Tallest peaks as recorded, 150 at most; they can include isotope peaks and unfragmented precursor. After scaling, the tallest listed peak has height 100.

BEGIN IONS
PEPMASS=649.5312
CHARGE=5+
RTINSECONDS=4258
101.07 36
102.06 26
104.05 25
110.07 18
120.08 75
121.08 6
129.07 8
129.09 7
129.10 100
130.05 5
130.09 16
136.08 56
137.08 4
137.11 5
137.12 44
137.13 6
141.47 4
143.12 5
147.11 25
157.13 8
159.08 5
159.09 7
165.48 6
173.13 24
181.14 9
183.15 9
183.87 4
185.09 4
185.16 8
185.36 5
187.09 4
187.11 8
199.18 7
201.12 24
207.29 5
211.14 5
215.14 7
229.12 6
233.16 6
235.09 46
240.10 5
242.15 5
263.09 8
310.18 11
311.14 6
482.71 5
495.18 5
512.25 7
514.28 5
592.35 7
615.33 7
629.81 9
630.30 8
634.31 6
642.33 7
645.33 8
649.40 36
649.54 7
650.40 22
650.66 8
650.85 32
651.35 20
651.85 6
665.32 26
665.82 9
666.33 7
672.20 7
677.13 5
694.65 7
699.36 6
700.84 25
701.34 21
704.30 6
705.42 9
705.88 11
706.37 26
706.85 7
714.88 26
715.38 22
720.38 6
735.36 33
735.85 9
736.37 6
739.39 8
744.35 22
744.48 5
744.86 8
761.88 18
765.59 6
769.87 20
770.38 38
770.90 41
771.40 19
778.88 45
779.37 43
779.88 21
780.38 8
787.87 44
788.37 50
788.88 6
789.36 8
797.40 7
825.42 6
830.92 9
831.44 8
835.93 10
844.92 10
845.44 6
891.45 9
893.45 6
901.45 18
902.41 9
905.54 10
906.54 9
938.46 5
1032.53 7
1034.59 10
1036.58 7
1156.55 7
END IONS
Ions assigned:
y1: 147.11
y2: 310.18
y4: 512.25
y6: 788.37
y7: 901.45
y10^2: 615.33
y12^2: 714.88
b11^2: 629.81
b12^2: 665.32
b13^2: 700.84
b14^2: 744.35
b15^2: 787.87
y1-H2O: 129.10
y1-NH3: 130.09
y11-NH3^2: 642.33
y12-H2O^2: 705.88
y12-NH3^2: 706.37
b14-H2O^2: 735.36
b14-NH3^2: 735.85
b15-NH3^2: 779.37
int TG: 159.08
int SL-CO: 173.13
int SL: 201.12
int LQ: 242.15
Q immonium: 101.07
E immonium: 102.06
M immonium: 104.05
F immonium: 120.08
Y immonium: 136.08
F immonium 13C: 121.08
Y immonium 13C: 137.08
b12^2 13C: 665.82
b12^2 13C2: 666.33
b13^2 13C: 701.34
y12^2 13C: 715.38
b15-NH3^2 13C: 779.88
b15-NH3^2 13C2: 780.38
Shortlist:
1) KDSETGENIRQAASSLQQASLKLFEMAYK, probability 0.90
Mods: none | Formula: C139H227N39O48S | Mass error: -1.4 ppm | Matched intensity: 51% | Protein match: Stress-70 protein, mitochondrial (HSPA9, P38646) | Protein positions: 625-653 | Protein's organism: Homo sapiens | Precursor neutral mass: 3242.620 Da | Order taken from the database: K1-Q11, L16-Q17, Q18-A19, S20-K22, F24-E25, M26-A27

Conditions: Derived from Homo sapiens. Conditions of this sample: material: cell lysate; method: SILAC, Q Exactive; silac pair: MCF-10A vs MCF-7. The digesting enzyme was trypsin. Fragmentation = HCD.